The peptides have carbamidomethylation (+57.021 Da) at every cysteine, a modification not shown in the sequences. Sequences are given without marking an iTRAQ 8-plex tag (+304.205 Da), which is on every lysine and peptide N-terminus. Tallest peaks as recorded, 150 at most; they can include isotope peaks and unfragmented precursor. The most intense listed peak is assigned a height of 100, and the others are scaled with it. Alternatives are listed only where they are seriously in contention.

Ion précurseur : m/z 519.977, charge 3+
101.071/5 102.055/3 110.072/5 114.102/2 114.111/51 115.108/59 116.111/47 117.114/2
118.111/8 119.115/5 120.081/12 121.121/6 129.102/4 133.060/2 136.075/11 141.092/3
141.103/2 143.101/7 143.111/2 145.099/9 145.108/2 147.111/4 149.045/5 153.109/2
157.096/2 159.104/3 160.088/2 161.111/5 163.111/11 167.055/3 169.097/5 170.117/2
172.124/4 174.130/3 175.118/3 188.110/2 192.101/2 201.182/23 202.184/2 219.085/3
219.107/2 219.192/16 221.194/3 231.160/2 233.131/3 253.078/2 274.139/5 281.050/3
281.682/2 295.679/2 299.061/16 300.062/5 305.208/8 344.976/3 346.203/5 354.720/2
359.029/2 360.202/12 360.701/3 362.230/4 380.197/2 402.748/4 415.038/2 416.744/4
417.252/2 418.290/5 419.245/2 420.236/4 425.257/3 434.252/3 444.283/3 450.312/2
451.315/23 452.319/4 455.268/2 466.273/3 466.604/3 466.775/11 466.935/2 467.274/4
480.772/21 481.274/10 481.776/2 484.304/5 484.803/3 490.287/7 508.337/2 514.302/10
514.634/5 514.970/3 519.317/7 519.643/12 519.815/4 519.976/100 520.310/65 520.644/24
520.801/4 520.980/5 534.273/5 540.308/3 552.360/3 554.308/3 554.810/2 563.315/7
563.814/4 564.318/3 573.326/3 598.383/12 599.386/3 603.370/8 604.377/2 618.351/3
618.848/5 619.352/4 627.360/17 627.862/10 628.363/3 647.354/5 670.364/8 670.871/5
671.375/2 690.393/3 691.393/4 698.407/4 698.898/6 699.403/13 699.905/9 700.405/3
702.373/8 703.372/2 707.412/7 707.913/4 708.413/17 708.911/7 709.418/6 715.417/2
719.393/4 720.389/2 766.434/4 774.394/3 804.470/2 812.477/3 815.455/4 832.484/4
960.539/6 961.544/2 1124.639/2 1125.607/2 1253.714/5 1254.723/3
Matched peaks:
y1 451.315
y2 598.383
b1++ 231.160
b2++ 295.679
b3 719.393
b3++ 360.202
b4 832.484
b4++ 416.744
b5 960.539
b5++ 480.772
b6++ 554.308
y6-H2O++ 540.308
b2-NH3 573.326
b3-NH3 702.373
b4-NH3 815.455
precursor-NH3+++ 514.302
precursor+++ 519.976
Imm-Q 101.071
Imm-E 102.055
reporter ion 114.102
reporter ion 114.111
reporter ion 115.108
reporter ion 116.111
reporter ion 117.114
reporter ion 118.111
reporter ion 119.115
reporter ion 121.121
b3++ isotope 360.701
y1 isotope 452.319
b5++ isotope 481.274
b5++ 2nd isotope 481.776
precursor-NH3+++ isotope 514.634
precursor-NH3+++ 2nd isotope 514.970
precursor+++ isotope 520.310
precursor+++ 2nd isotope 520.644
precursor+++ 3rd isotope 520.980
b6++ isotope 554.810
y2 isotope 599.386
b3-NH3 isotope 703.372
b5 isotope 961.544
Suggested sequence: REELQFK
ID confidence: 0.98
Elemental formula: C56[13C]14H116N18[15N]2O19
Calculated mass: 1556.9136 Da
Backbone bonds with an ion: 6 of 6
Protein's organism: Penaeus vannamei
Stretches of unproven order: none

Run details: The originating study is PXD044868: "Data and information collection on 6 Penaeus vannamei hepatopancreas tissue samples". Sample source (organism): Penaeus vannamei. Sample conditions: material: hepatopancreas; treatment: white spot syndrome virus infection; time: 12 h post infection. The digest was prepared with trypsin. Instrument of acquisition: Q Exactive HF.